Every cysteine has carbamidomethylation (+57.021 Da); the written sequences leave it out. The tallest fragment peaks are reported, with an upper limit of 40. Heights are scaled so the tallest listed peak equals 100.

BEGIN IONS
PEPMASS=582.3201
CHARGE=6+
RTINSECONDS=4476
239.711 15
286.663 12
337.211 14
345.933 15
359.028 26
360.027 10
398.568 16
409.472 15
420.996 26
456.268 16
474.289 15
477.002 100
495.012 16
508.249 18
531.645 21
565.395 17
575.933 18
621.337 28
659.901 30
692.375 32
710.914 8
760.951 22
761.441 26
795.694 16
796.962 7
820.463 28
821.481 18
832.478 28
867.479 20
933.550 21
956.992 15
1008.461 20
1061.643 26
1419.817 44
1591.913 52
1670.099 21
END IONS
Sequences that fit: {"AEVHALAFSPNRYWLAAATTSGIKIFKLQER": 0.90}
Mods: none
Elemental formula: C161H250N44O43
Mass error: +1.2 ppm
Intensity explained: 36%
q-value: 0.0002
Protein match: Small ribosomal subunit protein RACK1 (ASC1, P83774)
Observed mass: 3487.877 Da
Peak annotations: y(6) 820.463 | y(7) 933.550 | y(8) 1061.643 | y(11)++ 659.901 | y(12) 1419.817 | y(13)++ 760.951 | y(14) 1591.913 | b(5) 508.249 | b(6) 621.337 | b(7) 692.375

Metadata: The sample analysed here came from Candida albicans. Conditions of this sample: strain: T0; genotype: wild type; material: cells; medium: YPD; time: exponential phase (OD 1.0-1.5). Digestion was done with trypsin. Spectrometer: Q Exactive.